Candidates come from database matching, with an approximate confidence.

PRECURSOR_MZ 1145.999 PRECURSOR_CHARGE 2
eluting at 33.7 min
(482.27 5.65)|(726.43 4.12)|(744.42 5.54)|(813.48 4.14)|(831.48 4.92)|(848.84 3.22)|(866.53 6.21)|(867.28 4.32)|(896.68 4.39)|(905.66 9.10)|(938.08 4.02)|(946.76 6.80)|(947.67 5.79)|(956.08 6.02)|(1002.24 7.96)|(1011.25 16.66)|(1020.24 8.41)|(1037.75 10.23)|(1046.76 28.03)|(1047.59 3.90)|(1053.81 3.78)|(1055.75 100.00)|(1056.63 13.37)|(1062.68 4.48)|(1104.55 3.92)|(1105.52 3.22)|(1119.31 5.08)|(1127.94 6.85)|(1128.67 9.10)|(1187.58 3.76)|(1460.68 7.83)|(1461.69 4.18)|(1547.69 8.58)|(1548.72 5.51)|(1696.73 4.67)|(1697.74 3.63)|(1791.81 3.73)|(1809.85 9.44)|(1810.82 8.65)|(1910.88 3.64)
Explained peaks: 482.27 [y4] | 1187.58 [y11] | 1460.68 [y14 +N[Deamidated]GT] | 1547.69 [y15 +S] | 744.42 [b9] | 831.48 [b10 +S] | 1104.55 [b13 +N[Deamidated]GT] | 1696.73 [b19] | 1809.85 [b20 +L] | 1910.88 [b21 +T] | 726.43 [b9-H2O] | 813.48 [b10-H2O] | 1791.81 [b20-H2O] | 1105.52 [b13 isotope] | 1461.69 [y14 isotope] | 1548.72 [y15 isotope] | 1697.74 [b19 isotope] | 1810.82 [b20 isotope]
Peptide: N[Deamidated]GGLGSSGLSN[Deamidated]GTGSTM[Oxidation]EALTQAY, likely, 70%

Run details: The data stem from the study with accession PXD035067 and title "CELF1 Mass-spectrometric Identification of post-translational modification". The material is from Homo sapiens. Conditions of this sample: strain: MCF-10A; material: cells, GFP-CELF1 immunoprecipitate gel band; genotype: overexpression of GFP-tagged wild-type CELF1; extract: chymotrypsin digest. The peptides come from proteins digested with chymotrypsin. The fragmentation method was CID, and the measurements were made on Orbitrap Fusion Lumos. Low-resolution MS/MS; allow 0.5 m/z on fragment masses.